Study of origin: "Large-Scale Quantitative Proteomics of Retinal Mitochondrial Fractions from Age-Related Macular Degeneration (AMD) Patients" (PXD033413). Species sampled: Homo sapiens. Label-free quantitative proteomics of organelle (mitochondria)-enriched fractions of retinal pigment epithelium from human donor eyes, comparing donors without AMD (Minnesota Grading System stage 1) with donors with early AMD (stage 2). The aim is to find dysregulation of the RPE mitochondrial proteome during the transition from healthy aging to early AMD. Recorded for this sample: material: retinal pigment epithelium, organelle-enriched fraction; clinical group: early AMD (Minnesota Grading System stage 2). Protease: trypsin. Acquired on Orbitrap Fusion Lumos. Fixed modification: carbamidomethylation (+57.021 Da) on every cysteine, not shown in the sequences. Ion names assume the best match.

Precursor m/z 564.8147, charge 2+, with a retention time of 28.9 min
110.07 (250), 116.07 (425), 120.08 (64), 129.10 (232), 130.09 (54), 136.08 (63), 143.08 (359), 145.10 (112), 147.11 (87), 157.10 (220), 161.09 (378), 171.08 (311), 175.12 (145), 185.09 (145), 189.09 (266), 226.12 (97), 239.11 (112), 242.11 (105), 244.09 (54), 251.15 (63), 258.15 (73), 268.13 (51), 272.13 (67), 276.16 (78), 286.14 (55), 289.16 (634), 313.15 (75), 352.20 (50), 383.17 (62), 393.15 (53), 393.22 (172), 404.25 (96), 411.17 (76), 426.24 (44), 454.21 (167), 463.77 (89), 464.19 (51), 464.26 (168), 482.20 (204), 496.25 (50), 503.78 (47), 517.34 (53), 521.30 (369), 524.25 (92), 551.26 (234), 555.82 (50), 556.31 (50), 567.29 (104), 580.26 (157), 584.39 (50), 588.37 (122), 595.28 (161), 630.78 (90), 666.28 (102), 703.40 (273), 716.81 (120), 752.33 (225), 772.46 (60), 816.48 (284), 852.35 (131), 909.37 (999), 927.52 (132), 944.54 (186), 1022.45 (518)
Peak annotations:
y1: 147.11
y2: 276.16
y3: 404.25
y4: 517.34
y5: 588.37
y6: 703.40
y6^2: 352.20
y7: 816.48
y8: 944.54
y9^2: 521.30
b2: 185.09
b3: 313.15
b4: 426.24
y1-H2O: 129.10
y1-NH3: 130.09
y2-H2O: 258.15
y8-NH3: 927.52
y8-H2O^2: 463.77
y8-NH3^2: 464.26
a2: 157.10
precursor-H2O^2: 555.82
precursor-NH3^2: 556.31
Plausible peptides:
  SPQLDALKEK - 0.99
Modifications: none
Chemical formula: C49H85N13O17
Theoretical neutral mass: 1127.6186 Da
Precursor mass error: -3.4 ppm
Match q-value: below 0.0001
Protein match: Endoplasmic reticulum metallopeptidase 1 (ERMP1, Q7Z2K6)
Protein's organism: Homo sapiens
Neutral mass: 1127.615 Da